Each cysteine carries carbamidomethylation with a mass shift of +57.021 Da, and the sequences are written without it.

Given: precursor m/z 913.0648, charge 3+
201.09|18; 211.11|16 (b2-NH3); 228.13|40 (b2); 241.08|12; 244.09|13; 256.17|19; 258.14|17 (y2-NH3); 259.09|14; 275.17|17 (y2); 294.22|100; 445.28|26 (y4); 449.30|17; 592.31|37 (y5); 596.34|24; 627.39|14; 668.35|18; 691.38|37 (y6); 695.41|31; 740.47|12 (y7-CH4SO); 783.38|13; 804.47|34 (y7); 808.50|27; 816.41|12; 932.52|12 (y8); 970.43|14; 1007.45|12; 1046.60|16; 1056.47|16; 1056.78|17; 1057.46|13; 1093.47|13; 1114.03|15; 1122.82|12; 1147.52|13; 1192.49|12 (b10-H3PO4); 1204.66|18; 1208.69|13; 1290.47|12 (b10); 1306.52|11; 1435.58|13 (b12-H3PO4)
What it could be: {"LNES(+79.97)DEQHQENEGTNQLVM(+15.99)GIQK": "probable, 90%"}
Bonds covered: 8 of 22
Neutral mass: 2736.173 Da
Residues the ladder does not order: L1-N2, E3-E10, N11-N15, G20-I21, Q22-K23

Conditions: Species: Homo sapiens. The peptides come from proteins digested with trypsin. MS instrument: Q Exactive HF-X | fragmentation: HCD.